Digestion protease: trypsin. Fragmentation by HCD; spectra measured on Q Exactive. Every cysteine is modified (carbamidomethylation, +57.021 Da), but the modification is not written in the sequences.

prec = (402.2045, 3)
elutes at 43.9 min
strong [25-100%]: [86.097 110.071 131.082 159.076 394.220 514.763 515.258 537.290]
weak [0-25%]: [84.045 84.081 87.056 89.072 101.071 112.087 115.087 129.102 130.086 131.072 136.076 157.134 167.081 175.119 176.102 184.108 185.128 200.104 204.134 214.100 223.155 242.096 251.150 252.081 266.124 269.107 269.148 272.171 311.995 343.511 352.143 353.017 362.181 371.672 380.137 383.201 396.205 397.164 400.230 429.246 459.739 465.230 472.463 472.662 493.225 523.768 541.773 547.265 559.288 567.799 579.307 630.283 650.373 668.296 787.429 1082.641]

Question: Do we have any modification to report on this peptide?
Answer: No modifications to list.

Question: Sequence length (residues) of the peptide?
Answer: 10 residues.

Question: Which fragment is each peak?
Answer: [(175.119, "y1 +R"), (272.171, "y2 +P"), (400.230, "y3 +Q"), (537.290, "y4 +H"), (269.148, "y4²⁺"), (650.373, "y5 +I"), (787.429, "y6 +H"), (394.220, "y6²⁺"), (459.739, "y7²⁺ +M"), (523.768, "y8²⁺ +Q"), (559.288, "y9²⁺ +A"), (159.076, "b2 +SA"), (383.201, "y3-NH3"), (515.258, "y8-NH3²⁺"), (131.082, "a2"), (396.205, "p-H2O³⁺"), (200.104, "internal AQ"), (223.155, "internal HI-CO"), (251.150, "internal HI"), (266.124, "internal HQ"), (269.107, "internal MH"), (397.164, "internal QMH"), (84.045, "imm(Q-NH3)"), (86.097, "imm(L/I)"), (101.071, "imm(Q)"), (110.071, "imm(H)"), (112.087, "imm(R-NH3)")]

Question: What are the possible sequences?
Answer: SAQMHIHQPR, probability 99%